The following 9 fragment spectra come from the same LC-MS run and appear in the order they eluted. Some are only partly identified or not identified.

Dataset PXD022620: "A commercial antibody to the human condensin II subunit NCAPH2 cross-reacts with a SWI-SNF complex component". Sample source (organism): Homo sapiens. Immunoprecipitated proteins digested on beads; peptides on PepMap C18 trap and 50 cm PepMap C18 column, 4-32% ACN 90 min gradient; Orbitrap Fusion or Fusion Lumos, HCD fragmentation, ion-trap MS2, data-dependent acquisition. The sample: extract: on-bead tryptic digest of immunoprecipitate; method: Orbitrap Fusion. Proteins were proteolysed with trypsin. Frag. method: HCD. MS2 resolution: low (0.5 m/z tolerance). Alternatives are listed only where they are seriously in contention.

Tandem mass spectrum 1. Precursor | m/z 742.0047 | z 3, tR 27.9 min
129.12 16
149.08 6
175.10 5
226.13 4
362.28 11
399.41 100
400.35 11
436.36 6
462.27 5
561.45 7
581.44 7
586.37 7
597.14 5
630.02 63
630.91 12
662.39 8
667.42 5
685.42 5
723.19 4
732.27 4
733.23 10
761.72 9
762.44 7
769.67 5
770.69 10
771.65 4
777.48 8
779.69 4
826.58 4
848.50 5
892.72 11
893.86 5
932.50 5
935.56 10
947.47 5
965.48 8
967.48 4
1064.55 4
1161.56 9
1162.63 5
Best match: TTKMPCESSPPESADTPTSTR isolated at M+1 (prob. 0.90)
Source protein: Proliferation marker protein Ki-67 (MKI67, P46013)
Protein positions: 1368-1388
Taxon: Homo sapiens
Precursor neutral mass: 2222.992 Da (M+1 peak)
Fragment assignments:
630.02: y12²⁺
935.56: y9
1161.56: y11
662.39: y6 or b6
777.48: y7
965.48: b9
561.45: y5
581.44: y11²⁺
1162.63: y11 isotope
462.27: b4
848.50: y8
1064.55: y10

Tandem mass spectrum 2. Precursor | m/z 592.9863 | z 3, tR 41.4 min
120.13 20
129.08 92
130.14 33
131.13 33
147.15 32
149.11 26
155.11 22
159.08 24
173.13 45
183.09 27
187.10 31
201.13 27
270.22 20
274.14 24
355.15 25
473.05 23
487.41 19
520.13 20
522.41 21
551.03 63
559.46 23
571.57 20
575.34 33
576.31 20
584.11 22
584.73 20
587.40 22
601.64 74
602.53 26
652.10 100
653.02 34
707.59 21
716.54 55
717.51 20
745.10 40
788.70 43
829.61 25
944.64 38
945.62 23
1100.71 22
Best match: EASGETTGVDITKIQVK isolated at M+1 (prob. 0.99)
PTMs: none
Source protein: Zinc finger CCCH domain-containing protein 11A (ZC3H11A, O75152)
Protein positions: 541-557
Taxon: Homo sapiens
Precursor neutral mass: 1775.937 Da (M+1 peak)
Residues whose order the peaks leave open: E1-A2, G4-E5, T12-K13, I14-V16
Fragment assignments:
652.10: y12²⁺
129.08: y1-H2O
601.64: y11²⁺
551.03: y10²⁺
716.54: y6
173.13: a2
788.70: y15²⁺
745.10: y14²⁺
944.64: y8
575.34: b6
147.15: y1
183.09: b2-H2O
201.13: b2
829.61: y7
473.05: y8²⁺
945.62: y8 isotope
1100.71: y10
522.41: y9²⁺
707.59: y13-H2O²⁺
270.22: b3-H2O
717.51: y6 isotope
487.41: y4

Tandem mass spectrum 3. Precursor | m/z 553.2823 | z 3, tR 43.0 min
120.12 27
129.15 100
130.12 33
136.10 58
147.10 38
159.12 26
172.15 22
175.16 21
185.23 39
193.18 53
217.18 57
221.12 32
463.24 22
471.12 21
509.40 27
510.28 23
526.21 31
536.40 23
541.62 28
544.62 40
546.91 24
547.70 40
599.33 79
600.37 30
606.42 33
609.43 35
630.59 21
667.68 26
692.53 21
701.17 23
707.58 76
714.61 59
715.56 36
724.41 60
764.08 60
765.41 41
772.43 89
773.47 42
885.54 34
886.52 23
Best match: LCRPCQAAVEYYIK isolated at M+1 (prob. 0.80); none of these (prob. 0.20)
Precursor neutral mass: 1656.825 Da (M+1 peak)
Fragment assignments:
129.15: y1-H2O
772.43: b7 or y13²⁺
136.10: imm. Y
217.18: b2
147.10: y1
885.54: y7
546.91: p-H2O³⁺
886.52: y7 isotope
536.40: b10²⁺

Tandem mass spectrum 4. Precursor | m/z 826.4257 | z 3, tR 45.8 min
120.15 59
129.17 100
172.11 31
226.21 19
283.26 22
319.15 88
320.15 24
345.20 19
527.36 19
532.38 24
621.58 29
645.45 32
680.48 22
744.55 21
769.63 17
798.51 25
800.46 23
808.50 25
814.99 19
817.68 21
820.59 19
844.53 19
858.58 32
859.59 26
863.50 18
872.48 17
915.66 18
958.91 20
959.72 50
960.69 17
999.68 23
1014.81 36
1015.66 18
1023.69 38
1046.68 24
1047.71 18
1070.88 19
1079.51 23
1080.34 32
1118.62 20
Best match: NGFIQSLKDDPSQSTN(+0.98)VLGEAKK (prob. 0.80); NGFIQSLKDDPSQ(+0.98)STNVLGEAKK (prob. 0.15)
Source protein: Immunoglobulin G-binding protein A (spa, P38507)
Protein positions: 123-145
Taxon: Staphylococcus aureus
Precursor neutral mass: 2476.255 Da
Fragment assignments for the first candidate:
129.17: y1-H2O
319.15: b3
120.15: imm. F
959.72: y18²⁺
1023.69: y19²⁺
1014.81: y19-H2O²⁺
1080.34: y20²⁺
645.45: y6
858.58: b16-H2O²⁺
172.11: b2
532.38: y5
680.48: y13²⁺
744.55: y7
1118.62: b10
820.59: p-H2O³⁺
769.63: y21³⁺

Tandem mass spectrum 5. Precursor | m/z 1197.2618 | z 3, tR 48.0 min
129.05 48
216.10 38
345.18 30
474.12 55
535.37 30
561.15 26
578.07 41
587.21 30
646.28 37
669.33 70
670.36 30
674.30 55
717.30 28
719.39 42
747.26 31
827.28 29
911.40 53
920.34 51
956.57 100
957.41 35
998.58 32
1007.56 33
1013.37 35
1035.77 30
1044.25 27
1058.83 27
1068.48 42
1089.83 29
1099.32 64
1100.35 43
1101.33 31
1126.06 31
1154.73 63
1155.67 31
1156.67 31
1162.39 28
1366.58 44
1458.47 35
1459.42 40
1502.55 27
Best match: SQEELSPSPPLLNPSTPQSTESQPTTGEPATPKR isolated at M+1 (prob. 0.25); SQEELSPSPPLLNPSTPQSTESQ(+0.98)PTTGEPATPKR (prob. 0.15); SQEELSPSPPLLNPSTPQ(+0.98)STESQPTTGEPATPKR (prob. 0.15); none of these (prob. 0.45)
Precursor neutral mass: 3588.764 Da (M+1 peak)
Fragment assignments for the first candidate:
956.57: y9
669.33: y6
1099.32: y21²⁺
1154.73: y11
474.12: b4
674.30: b6
911.40: y26³⁺
1366.58: y26²⁺
578.07: y11²⁺
216.10: b2
1458.47: y28²⁺
957.41: y9 isotope
1155.67: y11 isotope
587.21: b5
670.36: y6 isotope
345.18: b3
1162.39: y33-NH3³⁺ or y33-H2O³⁺

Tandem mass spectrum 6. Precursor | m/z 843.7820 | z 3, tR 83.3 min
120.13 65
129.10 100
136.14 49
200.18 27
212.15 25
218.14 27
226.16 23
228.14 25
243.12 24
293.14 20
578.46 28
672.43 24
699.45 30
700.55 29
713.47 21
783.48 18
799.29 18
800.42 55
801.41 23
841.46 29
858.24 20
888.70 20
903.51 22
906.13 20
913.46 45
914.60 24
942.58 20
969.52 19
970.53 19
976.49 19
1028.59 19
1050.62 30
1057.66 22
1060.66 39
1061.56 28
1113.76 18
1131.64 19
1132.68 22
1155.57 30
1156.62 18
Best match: KGAIDDLQQGELEAFIQNLNLAK isolated at M+1 (prob. 0.75); KGAIDDLQQ(+0.98)GELEAFIQNLNLAK (prob. 0.05); none of these (prob. 0.20)
Precursor neutral mass: 2528.324 Da (M+1 peak)
Fragment assignments for the first candidate:
129.10: y1-H2O or b3²⁺
120.13: imm. F
800.42: y7
913.46: y8
1060.66: y9
1155.57: b11
699.45: b13²⁺
841.46: b8
578.46: b11²⁺
1061.56: y9 isotope
200.18: y2-H2O
218.14: y2
672.43: y6
914.60: y8 isotope
243.12: b5²⁺
801.41: y7 isotope
713.47: b7
1131.64: y10
969.52: b9
783.48: y7-NH3
1156.62: b11 isotope

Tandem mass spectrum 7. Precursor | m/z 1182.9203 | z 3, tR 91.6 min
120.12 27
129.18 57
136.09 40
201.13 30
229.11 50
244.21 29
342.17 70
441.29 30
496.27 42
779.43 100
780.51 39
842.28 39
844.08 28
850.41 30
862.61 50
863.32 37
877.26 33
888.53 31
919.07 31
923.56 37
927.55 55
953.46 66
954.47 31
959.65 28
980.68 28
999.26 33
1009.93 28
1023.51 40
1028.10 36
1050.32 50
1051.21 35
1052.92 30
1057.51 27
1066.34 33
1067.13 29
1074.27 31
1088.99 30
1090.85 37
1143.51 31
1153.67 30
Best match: DLLVAAEAFSELNHLSPVQGTEASLCAPSVYEGK isolated at M+1 (prob. 0.40); DLLVAAEAFSELN[+0.9840]HLSPVQGTEASLCAPSVYEGK (prob. 0.25); DLLVAAEAFSELNHLSPVQ[+0.9840]GTEASLCAPSVYEGK (prob. 0.15); none of these (prob. 0.20)
Source protein: Protein ELYS (AHCTF1, Q8WYP5)
Protein positions: 1387-1420
Taxon: Homo sapiens
Precursor neutral mass: 3545.739 Da (M+1 peak)
Fragment assignments for the first candidate:
779.43: y7
342.17: b3
953.46: y9
129.18: y1-H2O
229.11: b2
496.27: y4
136.09: imm. Y
780.51: y7 isotope
954.47: y9 isotope
850.41: y8
1153.67: y11
201.13: a2
441.29: b4
844.08: y24³⁺
120.12: imm. F

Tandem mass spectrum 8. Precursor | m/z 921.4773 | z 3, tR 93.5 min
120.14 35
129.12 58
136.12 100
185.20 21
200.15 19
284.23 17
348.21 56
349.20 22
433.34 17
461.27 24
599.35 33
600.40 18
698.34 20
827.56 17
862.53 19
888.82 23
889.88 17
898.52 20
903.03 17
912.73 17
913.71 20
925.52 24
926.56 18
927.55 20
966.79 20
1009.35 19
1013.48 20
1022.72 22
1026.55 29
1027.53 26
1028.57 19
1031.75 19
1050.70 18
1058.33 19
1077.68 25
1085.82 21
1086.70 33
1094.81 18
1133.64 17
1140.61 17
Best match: LAYLLQQTDEYVANLTN(+0.98)LVWEHK (prob. 0.40); LAYLLQQTDEYVANLTNLVWEHK isolated at M+1 (prob. 0.20); LAYLLQQTDEYVAN(+0.98)LTNLVWEHK (prob. 0.15); LAYLLQQ(+0.98)TDEYVANLTNLVWEHK (prob. 0.05); none of these (prob. 0.20)
Source protein: SWI/SNF-related matrix-associated actin-dependent regulator of chromatin subfamily A member 2 (SMARCA2, P51531)
Protein positions: 526-548
Taxon: Homo sapiens
Precursor neutral mass: 2761.410 Da
Fragment assignments for the first candidate:
136.12: imm. Y
129.12: y1-H2O
348.21: b3
599.35: y4
1027.53: y8
461.27: b4
185.20: b2
698.34: y5
1140.61: y9
284.23: y2

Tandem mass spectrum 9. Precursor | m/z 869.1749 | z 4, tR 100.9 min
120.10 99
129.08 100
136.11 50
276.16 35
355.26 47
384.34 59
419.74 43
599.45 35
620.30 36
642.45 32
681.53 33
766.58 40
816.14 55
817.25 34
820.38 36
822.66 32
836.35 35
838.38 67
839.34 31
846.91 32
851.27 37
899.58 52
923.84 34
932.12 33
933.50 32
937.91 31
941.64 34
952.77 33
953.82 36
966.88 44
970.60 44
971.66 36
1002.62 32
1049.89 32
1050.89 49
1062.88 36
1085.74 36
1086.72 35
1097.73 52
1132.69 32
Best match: FQSSAVM[+15.9949]ALQEASEAYLVGLFEDTNLCAIHAK isolated at M+1 (prob. 0.85); none of these (prob. 0.15)
Source protein: Histone H3.2 (H3C15, Q71DI3)
Protein positions: 85-116
Taxon: Homo sapiens
Precursor neutral mass: 3472.670 Da (M+1 peak)
Fragment assignments:
120.10: imm. F
838.38: b8
816.14: y15²⁺
1097.73: y20²⁺
136.11: imm. Y
355.26: y3
970.60: y9
766.58: y14²⁺
820.38: b8-H2O
620.30: b6
276.16: b2
681.53: y12²⁺
642.45: y6
933.50: b9-H2O
839.34: b8 isotope